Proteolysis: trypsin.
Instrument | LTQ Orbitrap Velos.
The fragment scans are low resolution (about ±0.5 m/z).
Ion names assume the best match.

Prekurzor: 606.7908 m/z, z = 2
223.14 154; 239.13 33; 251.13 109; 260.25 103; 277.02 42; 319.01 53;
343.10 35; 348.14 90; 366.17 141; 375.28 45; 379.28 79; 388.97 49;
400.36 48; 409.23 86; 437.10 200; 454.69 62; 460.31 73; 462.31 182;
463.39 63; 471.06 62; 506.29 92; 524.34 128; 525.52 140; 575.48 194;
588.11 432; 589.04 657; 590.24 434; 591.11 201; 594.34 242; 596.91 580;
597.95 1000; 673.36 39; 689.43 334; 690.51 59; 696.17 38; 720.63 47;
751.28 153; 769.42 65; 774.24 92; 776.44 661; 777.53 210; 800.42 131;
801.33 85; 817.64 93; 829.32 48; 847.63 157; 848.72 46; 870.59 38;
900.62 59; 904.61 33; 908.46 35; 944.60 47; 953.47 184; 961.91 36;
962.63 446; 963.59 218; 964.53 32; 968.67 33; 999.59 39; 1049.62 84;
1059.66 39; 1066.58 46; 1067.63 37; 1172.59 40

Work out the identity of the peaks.
| m/z | ion |
|---|---|
| 597.95 | precursor-H2O++ |
| 776.44 | y7 |
| 962.63 | y9 |
| 689.43 | y6 |
| 963.59 | y9 isotope |
| 777.53 | y7 isotope |
| 437.10 | b4 |
| 953.47 | b9 |
| 462.31 | y4 |
| 847.63 | y8 |
| 223.14 | a2 |
| 751.28 | b7 |
| 366.17 | b3 |
| 525.52 | y10++ |
| 524.34 | b5 |
| 251.13 | b2 |
| 260.25 | y2 |
| 506.29 | b5-H2O |
| 348.14 | b3-H2O |
| 409.23 | a4 |
| 1049.62 | y10 |
| 463.39 | y4 isotope |
| 690.51 | y6 isotope |
| 388.97 | y7++ |
| 944.60 | y9-H2O |
| 848.72 | y8 isotope |
| 1066.58 | b10 |
| 375.28 | y3 |
| 1067.63 | b10 isotope |

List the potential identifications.
YSDASVQSDIK (very high, 99%)

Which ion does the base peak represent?
At m/z 597.95: precursor-H2O++, corresponding to the whole peptide after loss of water.